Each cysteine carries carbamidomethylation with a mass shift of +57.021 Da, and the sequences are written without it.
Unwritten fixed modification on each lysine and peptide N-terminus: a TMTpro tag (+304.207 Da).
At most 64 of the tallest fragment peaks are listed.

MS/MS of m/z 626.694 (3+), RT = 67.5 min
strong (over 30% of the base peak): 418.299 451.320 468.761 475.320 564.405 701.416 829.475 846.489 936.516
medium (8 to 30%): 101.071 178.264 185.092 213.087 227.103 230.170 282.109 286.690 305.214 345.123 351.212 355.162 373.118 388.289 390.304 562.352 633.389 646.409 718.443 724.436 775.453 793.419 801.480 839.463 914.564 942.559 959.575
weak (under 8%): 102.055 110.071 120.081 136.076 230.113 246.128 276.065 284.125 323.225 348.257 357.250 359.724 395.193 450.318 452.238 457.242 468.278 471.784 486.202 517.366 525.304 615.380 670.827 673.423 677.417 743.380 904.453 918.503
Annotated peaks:
101.071 immonium Q
102.055 immonium E
185.092 internal-PD-CO
213.087 internal-PD
227.103 internal-PE
276.065 internal-DC
284.125 internal-GPE
305.214 tag ion
355.162 internal-PEQ
373.118 internal-PDC
390.304 a1
418.299 b1
451.320 y1
468.761 y5^2
475.320 b2
486.202 internal-LPDC
525.304 y6^2
564.405 y2
673.423 a4
701.416 b4
724.436 y3
801.480 a5
829.475 b5
839.463 y4
914.564 a6
918.503 y5-H2O
936.516 y5
942.559 b6
Call: LGPEQLPDCLK
Posterior probability: 0.99
Modified residues: only the fixed ones | Elemental formula: C71[13C]14H142N16[15N]4O24S | Share of listed intensity explained: 69% | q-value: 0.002 | Protein: Malate dehydrogenase, mitochondrial (Mdh2, P08249) | Specificity: one end was not made by the enzyme | Order not fixed by the main ion series: P3-E4

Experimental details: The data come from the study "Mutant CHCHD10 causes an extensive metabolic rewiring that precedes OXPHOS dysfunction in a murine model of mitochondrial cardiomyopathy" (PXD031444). The sample material stems from Mus musculus. Experimental condition: material: heart. Peptides were generated by digestion with trypsin. For these measurements the instrument was Orbitrap Fusion Lumos and fragmentation was done by HCD.